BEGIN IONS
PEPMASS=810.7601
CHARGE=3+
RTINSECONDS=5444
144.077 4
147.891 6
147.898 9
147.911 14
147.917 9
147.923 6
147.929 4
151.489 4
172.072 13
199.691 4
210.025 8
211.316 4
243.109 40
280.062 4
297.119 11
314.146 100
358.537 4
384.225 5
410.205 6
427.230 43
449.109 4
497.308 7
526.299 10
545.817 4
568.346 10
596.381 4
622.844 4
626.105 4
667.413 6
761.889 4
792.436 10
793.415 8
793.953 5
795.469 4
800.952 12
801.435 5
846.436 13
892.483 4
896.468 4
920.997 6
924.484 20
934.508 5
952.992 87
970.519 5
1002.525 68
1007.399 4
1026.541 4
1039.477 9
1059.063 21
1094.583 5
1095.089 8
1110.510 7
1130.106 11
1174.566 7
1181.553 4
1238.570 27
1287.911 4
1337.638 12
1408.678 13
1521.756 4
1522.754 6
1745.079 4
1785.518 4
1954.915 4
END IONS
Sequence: (carb)-QAALVGGVAVIAVGAATETEM(ox)KER
How sure: highly likely, 90%
Modifications: carbamylation on the N-terminus and oxidation on M21 | Elemental formula: C102H176N30O36S | Monoisotopic mass: 2429.2584 Da | Precursor mass error: +0.0 ppm | Explained intensity: 75% | Cleavages seen: 14 of 23 | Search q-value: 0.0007 | Observed mass: 2429.258 Da
Peaks accounted for: 144.077 is a1+, 172.072 is b1+, 243.109 is b2+, 297.119 is b3-NH3+, 314.146 is b3+, 410.205 is b4-NH3+, 427.230 is b4+, 526.299 is b5+, 792.436 is b9-H2O+, 793.415 is b9-NH3+, 846.436 is y16++, 892.483 is b10-NH3+, 920.997 is y19-CH4SO++, 924.484 is y18++, 952.992 is y19++, 1002.525 is y20++, 1039.477 is y8+, 1059.063 is y21++, 1094.583 is y22++, 1095.089 is y22++ isotope, 1110.510 is y9+, 1130.106 is y23++, 1174.566 is y11-CH4SO+, 1181.553 is y10+, 1238.570 is y11+, 1337.638 is y12+, 1408.678 is y13+, 1521.756 is y14+, 1522.754 is y14+ isotope

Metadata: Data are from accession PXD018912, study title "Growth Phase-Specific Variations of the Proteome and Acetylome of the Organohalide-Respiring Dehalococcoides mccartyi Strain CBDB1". The origin of the sample is Dehalococcoides mccartyi CBDB1. The study examines how the proteome and the lysine acetylome of the organohalide-respiring bacterium Dehalococcoides mccartyi strain CBDB1 change across growth phases when it grows on 1,2,3-trichlorobenzene. Triplicate cultures were harvested in exponential and stationary phase. A second experiment also covered the inoculum and a control culture without electron acceptor, alongside transcript quantification of reductive dehalogenase genes. Experimental condition: strain: CBDB1; material: cells; medium: carbonate-buffered synthetic medium with acetate, hydrogen and 1,2,3-trichlorobenzene. Proteolytic enzyme: trypsin.